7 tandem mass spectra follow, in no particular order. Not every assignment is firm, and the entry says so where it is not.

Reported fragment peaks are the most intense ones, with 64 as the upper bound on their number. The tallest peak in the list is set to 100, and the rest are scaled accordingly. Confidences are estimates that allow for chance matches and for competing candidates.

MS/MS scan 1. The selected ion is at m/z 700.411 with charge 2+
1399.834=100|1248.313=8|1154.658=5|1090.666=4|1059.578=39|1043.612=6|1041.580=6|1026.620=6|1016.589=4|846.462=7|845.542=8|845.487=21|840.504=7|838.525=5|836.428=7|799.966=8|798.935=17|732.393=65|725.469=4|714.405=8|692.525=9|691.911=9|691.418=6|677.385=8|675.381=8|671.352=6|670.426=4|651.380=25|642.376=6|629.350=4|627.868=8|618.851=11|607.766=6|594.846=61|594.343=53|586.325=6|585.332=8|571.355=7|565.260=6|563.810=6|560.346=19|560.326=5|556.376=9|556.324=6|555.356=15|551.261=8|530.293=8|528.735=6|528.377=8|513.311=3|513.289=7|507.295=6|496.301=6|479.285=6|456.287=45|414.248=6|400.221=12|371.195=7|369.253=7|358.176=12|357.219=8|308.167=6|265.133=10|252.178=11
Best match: VIKDVLGDK(+57.02)VEK (60%); or VIKDVLGDKVE(+57.02)K (10%)
Too few site-determining ions to place the modification firmly.
Fragment matches (top candidate): 1399.834 [precursor]; 732.393 [y(6)]; 594.846 [y(10) 2+ isotope]; 594.343 [y(10) 2+]; 456.287 [b(4)]; 1059.578 [y(9)]; 845.487 [y(7)]; 560.346 [y(4)]; 555.356 [b(5)]; 358.176 [internal GDK(+57.02)]; 400.221 [internal DK(+57.02)V]; 618.851 [b(11)-NH3 2+]; 691.911 [precursor-NH3 2+]; 585.332 [y(10)-H2O 2+]; 530.293 [y(9) 2+]; 357.219 [y(3)-H2O]; 675.381 [y(5)]; 840.504 [b(8)]; 1041.580 [y(9)-H2O]; 691.418 [precursor-H2O 2+]; 414.248 [y(7)-H2O 2+]; 642.376 [y(11)-NH3 2+]; 725.469 [b(7)]; 513.311 [b(9) 2+]

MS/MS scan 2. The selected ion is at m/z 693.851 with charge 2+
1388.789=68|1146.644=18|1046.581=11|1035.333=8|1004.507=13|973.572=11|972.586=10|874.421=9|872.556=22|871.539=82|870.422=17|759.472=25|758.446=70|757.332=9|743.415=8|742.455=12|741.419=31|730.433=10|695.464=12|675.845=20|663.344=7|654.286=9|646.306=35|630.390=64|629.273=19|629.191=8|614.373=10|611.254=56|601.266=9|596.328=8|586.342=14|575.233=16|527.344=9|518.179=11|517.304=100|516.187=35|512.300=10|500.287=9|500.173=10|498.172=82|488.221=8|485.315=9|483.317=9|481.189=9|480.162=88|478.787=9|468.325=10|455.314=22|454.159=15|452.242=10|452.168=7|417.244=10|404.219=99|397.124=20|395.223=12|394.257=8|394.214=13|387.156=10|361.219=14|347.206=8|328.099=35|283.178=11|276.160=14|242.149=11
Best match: C(+39.99)PSSTLQILGAEK (75%)
Fragment matches: 517.304 [y(5)]; 404.219 [y(4)]; 498.172 [b(5)-H2O]; 871.539 [y(8)]; 758.446 [y(7)]; 630.390 [y(6)]; 611.254 [b(6)-H2O]; 516.187 [b(5)]; 328.099 [b(3)]; 741.419 [y(7)-NH3]; 397.124 [b(4)-H2O]; 629.273 [b(6)]; 1146.644 [y(11)]; 870.422 [b(8)]; 276.160 [y(2)]; 468.325 [internal LQIL]; 972.586 [y(9)]; 500.287 [y(5)-NH3]; 757.332 [b(7)]

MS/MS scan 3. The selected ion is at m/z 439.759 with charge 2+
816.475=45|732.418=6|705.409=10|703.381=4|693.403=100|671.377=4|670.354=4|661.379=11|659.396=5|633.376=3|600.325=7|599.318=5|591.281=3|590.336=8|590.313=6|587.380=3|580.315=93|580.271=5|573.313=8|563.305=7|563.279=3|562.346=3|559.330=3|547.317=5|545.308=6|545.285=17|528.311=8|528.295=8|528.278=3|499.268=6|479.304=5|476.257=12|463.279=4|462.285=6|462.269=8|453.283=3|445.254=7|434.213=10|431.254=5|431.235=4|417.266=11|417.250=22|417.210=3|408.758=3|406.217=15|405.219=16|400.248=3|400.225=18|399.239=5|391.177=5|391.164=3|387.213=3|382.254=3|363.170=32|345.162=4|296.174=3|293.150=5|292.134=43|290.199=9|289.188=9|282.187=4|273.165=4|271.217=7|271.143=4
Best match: (+57.02)-KIYQAAK (50%); or K(+57.02)IYQAAK (40%)
Too few site-determining ions to place the modification firmly.
Fragment matches (top candidate): 693.403 [y(6)]; 580.315 [y(5)]; 292.134 [internal YQ]; 363.170 [internal YQA]; 417.250 [y(4)]; 400.225 [y(4)-NH3]; 405.219 [internal IYQ]; 476.257 [internal IYQA]; 661.379 [b(5)]; 289.188 [y(3)]; 590.336 [b(4)]; 462.269 [b(3)]; 573.313 [b(4)-NH3]; 445.254 [b(3)-NH3]; 271.217 [a(2)]; 732.418 [b(6)]; 399.239 [y(4)-H2O]; 431.254 [precursor-NH3 2+]; 271.143 [internal QAA]; 282.187 [b(2)-NH3]; 633.376 [a(5)]; 563.279 [y(5)-NH3]

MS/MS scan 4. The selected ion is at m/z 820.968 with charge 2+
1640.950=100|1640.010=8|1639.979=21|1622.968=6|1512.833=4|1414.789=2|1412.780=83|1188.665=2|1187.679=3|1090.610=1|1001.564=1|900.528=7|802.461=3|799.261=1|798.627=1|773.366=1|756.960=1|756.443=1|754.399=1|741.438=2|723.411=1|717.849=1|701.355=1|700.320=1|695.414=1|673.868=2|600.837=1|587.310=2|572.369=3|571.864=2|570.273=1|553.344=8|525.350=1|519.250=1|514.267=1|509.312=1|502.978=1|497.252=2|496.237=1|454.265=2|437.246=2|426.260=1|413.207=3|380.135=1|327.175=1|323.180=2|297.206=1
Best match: no peptide assigned

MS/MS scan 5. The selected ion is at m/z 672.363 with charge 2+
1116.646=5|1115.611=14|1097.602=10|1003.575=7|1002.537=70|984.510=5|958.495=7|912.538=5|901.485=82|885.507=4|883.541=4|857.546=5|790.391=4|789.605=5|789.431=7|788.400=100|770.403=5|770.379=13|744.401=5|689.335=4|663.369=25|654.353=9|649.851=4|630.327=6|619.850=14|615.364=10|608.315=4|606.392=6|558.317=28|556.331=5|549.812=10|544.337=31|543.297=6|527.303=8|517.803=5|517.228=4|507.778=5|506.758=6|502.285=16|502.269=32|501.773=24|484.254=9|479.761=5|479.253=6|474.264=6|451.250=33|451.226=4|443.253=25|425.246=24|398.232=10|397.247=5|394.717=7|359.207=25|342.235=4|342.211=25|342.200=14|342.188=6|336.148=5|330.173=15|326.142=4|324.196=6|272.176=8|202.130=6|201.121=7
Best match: DLLTLDEK(+57.02)SPR (75%)
Fragment matches: 788.400 [y(6)]; 901.485 [y(7)]; 1002.537 [y(8)]; 451.250 [y(7) 2+]; 544.337 [y(4)]; 558.317 [y(9) 2+]; 443.253 [b(4)]; 663.369 [precursor-H2O 2+]; 359.207 [y(3)]; 501.773 [y(8) 2+]; 425.246 [b(4)-H2O]; 342.200 [b(3)]; 1115.611 [y(9)]; 770.379 [y(6)-H2O]; 1097.602 [y(9)-H2O]; 484.254 [b(8)-H2O 2+]; 272.176 [y(2)]; 527.303 [y(4)-NH3]; 201.121 [a(2)]; 324.196 [b(3)-H2O]; 342.188 [y(3)-NH3]; 984.510 [y(8)-H2O]; 556.331 [b(5)]; 517.228 [internal DEK(+57.02)S]

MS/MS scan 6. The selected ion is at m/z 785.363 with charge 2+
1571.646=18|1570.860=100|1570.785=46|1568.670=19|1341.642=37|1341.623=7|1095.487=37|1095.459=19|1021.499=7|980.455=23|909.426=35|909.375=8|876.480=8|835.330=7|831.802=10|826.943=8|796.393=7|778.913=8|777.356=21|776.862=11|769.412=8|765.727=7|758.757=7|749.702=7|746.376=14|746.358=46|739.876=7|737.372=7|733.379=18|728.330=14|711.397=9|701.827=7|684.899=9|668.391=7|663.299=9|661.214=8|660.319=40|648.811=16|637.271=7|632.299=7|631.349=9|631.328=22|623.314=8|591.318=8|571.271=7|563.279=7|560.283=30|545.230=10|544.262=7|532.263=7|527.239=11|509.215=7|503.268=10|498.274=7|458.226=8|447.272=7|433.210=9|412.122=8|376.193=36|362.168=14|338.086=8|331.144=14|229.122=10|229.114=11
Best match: VEFVDAYDAGEAQR (90%)
Fragment matches: 746.358 [y(7)]; 376.193 [b(3)]; 909.426 [y(8)]; 560.283 [y(5)]; 980.455 [y(9)]; 631.328 [y(6)]; 1095.459 [y(10)]; 728.330 [y(7)-H2O]; 776.862 [precursor-NH3 2+]; 503.268 [y(4)]; 229.122 [b(2)]; 1341.623 [y(12)]

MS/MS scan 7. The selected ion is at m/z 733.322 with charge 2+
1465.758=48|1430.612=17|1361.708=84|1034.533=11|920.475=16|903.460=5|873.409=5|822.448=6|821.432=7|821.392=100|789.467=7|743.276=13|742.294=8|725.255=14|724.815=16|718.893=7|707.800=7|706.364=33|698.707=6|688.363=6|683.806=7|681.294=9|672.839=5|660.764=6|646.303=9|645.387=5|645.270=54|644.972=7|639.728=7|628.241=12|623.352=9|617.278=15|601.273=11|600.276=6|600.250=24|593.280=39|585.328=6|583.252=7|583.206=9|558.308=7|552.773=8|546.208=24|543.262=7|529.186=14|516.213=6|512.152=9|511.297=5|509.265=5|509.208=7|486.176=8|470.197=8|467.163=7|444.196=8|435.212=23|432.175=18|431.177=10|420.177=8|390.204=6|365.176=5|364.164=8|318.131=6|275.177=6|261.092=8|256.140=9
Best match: YN(-17.03)GNNVDLGTAC(+57.02)GK (15%); or YNGNN(-17.03)VDLGTAC(+57.02)GK (15%); or YNGN(-17.03)NVDLGTAC(+57.02)GK (10%)
Too few site-determining ions to place the modification firmly.
Fragment matches (top candidate): 821.392 [y(8)]; 645.270 [b(6)]; 593.280 [y(6)]; 706.364 [y(7)]; 546.208 [b(5)]; 435.212 [y(4)]; 724.815 [precursor-NH3 2+]; 617.278 [a(6)]; 743.276 [b(7)-NH3]; 628.241 [b(6)-NH3]; 261.092 [b(2)]; 364.164 [y(3)]; 742.294 [b(7)-H2O]

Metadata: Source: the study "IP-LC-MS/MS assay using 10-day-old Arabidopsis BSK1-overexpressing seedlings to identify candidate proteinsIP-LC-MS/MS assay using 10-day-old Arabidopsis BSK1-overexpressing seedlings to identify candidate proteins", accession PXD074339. Source organism: Arabidopsis thaliana. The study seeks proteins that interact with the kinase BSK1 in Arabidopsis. Seedling proteins extracted in sucrose/Tris buffer, anti-GFP magnetic bead immunoprecipitation, DTT reduction, iodoacetamide alkylation, trypsin digestion; Easy-nLC 1200 coupled to timsTOF Pro LC-MS/MS. The enzyme used for digestion was trypsin. These are CID spectra acquired on timsTOF Pro.